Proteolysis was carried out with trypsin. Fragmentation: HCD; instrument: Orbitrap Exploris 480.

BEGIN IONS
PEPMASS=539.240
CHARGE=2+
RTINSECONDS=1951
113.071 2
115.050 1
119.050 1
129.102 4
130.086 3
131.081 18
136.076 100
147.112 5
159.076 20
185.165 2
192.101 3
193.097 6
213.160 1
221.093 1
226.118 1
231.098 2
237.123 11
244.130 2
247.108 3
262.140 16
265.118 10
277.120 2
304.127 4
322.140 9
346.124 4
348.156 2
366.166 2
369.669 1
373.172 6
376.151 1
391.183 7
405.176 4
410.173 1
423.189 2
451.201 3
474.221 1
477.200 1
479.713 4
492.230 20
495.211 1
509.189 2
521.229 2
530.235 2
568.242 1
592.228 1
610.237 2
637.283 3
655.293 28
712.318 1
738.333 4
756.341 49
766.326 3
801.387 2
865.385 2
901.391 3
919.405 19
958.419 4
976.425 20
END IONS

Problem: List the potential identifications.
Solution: TGYTYTEDK
Reliability: confident

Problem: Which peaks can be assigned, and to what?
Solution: 129.102: y1-H2O | 130.086: y1-NH3 | 131.081: a2 | 136.076: immonium Y | 147.112: y1 | 159.076: b2 | 193.097: int. GY-CO | 221.093: int. GY | 231.098: int. TE | 237.123: int. YT-CO | 244.130: y2-H2O | 247.108: int. YT-H2O | 262.140: y2 | 265.118: int. YT | 304.127: b3-H2O | 322.140: b3 | 346.124: int. TED | 348.156: int. TYT-H2O | 366.166: int. TYT | 369.669: y6-H2O++ | 373.172: y3-H2O | 391.183: y3 | 405.176: b4-H2O | 423.189: b4 | 451.201: y7-H2O++ | 474.221: y4-H2O | 479.713: y8-H2O++ | 492.230: y4 | 495.211: int. TYTE | 509.189: int. YTED | 530.235: precursor-H2O++ | 568.242: b5-H2O | 637.283: y5-H2O | 655.293: y5 | 738.333: y6-H2O | 756.341: y6 | 901.391: y7-H2O | 919.405: y7 | 958.419: y8-H2O | 976.425: y8

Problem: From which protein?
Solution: CAHS11 (RvY_12773-1, A0A1D1VMX5, Ramazzottius varieornatus), residues 201 to 209.

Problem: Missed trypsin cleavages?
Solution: None present.

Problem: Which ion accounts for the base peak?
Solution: m/z 136.076 is assigned as immonium Y, that is, the immonium ion of tyrosine.

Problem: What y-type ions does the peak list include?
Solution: y1, y2, y3, y4, y5, y6, y7 and y8.